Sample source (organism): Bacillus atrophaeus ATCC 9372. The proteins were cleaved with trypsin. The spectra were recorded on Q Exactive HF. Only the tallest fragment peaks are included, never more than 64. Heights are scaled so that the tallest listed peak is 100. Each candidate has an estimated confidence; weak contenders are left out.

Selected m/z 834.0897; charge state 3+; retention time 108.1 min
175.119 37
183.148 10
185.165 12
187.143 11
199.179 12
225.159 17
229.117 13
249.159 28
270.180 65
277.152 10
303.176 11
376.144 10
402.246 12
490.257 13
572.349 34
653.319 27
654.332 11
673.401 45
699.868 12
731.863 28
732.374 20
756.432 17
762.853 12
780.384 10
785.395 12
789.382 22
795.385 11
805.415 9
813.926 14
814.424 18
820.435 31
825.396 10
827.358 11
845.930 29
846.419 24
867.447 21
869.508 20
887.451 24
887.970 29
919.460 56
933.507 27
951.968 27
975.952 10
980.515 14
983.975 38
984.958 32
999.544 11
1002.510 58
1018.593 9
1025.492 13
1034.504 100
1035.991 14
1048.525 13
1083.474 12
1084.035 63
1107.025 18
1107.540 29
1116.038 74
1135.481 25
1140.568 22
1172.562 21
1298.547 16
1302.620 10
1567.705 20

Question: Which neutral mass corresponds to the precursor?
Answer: Neutral mass: 2499.247 Da; formula: (m/z − 1.00728) × 3.

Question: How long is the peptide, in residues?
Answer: Residues: 21.

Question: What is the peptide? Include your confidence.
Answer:
#1 GVIYTEFIDREEDIM[Oxidation]TGIVQR | 0.90

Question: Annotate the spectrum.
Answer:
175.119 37 y1
183.148 10 ?
185.165 12 ?
187.143 11 ?
199.179 12 ?
225.159 17 ?
229.117 13 internal ID
249.159 28 internal IY-CO
270.180 65 b3
277.152 10 internal IY
303.176 11 y2
376.144 10 ?
402.246 12 y3
490.257 13 ?
572.349 34 y5
653.319 27 b11-H2O²⁺
654.332 11 ?
673.401 45 y6
699.868 12 y12-CH4SO²⁺
731.863 28 y12²⁺
732.374 20 ?
756.432 17 y7-CH4SO
762.853 12 ?
780.384 10 y13-H2O²⁺
785.395 12 ?
789.382 22 y13²⁺
795.385 11 ?
805.415 9 ?
813.926 14 y14-CH4SO²⁺
814.424 18 y14-CH4SO²⁺ isotope
820.435 31 y7
825.396 10 ?
827.358 11 ?
845.930 29 y14²⁺
846.419 24 ?
867.447 21 ?
869.508 20 ?
887.451 24 ?
887.970 29 ?
919.460 56 y15²⁺
933.507 27 y8
951.968 27 ?
975.952 10 ?
980.515 14 ?
983.975 38 y16²⁺
984.958 32 b17-NH3²⁺
999.544 11 ?
1002.510 58 ?
1018.593 9 ?
1025.492 13 y17-H2O²⁺
1034.504 100 y17²⁺
1035.991 14 ?
1048.525 13 y9
1083.474 12 ?
1084.035 63 y18-CH4SO²⁺
1107.025 18 y18-H2O²⁺
1107.540 29 y18-NH3²⁺
1116.038 74 y18²⁺
1135.481 25 ?
1140.568 22 y19-CH4SO²⁺
1172.562 21 y19²⁺
1298.547 16 ?
1302.620 10 ?
1567.705 20 b13